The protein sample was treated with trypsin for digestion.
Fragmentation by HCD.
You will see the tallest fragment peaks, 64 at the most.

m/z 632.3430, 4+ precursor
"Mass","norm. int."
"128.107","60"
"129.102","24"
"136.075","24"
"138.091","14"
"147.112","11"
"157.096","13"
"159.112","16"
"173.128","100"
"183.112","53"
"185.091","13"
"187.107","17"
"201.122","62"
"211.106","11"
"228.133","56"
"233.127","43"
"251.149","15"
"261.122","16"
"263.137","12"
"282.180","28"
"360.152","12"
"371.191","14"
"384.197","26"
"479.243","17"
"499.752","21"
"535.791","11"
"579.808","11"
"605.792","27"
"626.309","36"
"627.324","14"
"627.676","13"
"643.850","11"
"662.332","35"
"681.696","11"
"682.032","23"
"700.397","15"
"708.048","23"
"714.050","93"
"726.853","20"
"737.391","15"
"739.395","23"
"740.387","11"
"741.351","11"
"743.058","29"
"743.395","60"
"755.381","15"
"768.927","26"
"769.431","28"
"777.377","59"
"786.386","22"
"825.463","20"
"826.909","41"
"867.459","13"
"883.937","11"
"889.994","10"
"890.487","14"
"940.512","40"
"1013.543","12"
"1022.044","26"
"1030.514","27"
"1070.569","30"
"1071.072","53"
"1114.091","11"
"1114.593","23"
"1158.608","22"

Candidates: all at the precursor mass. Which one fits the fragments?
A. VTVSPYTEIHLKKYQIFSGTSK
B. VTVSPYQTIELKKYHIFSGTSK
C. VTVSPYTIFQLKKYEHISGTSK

It's A: VTVSPYTEIHLKKYQIFSGTSK. Counting the matched b and y ions gives 21 for A, 13 for B and 11 for C.

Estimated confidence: 99%
Interpreted peaks: 147.11 is y1 | 479.24 is y5 | 626.31 is y6 | 739.40 is y7 | 867.46 is y8 | 1030.51 is y9 | 1158.61 is y10 | 579.81 is y10++ | 643.85 is y11++ | 700.40 is y12++ | 768.93 is y13++ | 825.46 is y14++ | 889.99 is y15++ | 940.51 is y16++ | 1022.04 is y17++ | 681.70 is y17+++ | 1070.57 is y18++ | 714.05 is y18+++ | 1114.09 is y19++ | 743.06 is y19+++ | 201.12 is b2 | 129.10 is y1-H2O | 183.11 is b2-H2O | 282.18 is b3-H2O | 173.13 is a2 | 157.10 is int. SP-CO | 159.11 is int. VS-CO | 185.09 is int. SP | 187.11 is int. VS | 233.13 is int. PY-CO | 251.15 is int. IH | 261.12 is int. PY | 741.35 is int. PYTEIH | 136.08 is imm. Y | 682.03 is y17+++ M+1 | 743.40 is y19+++ M+1 | 769.43 is y13++ M+1 | 1071.07 is y18++ M+1 | 1114.59 is y19++ M+1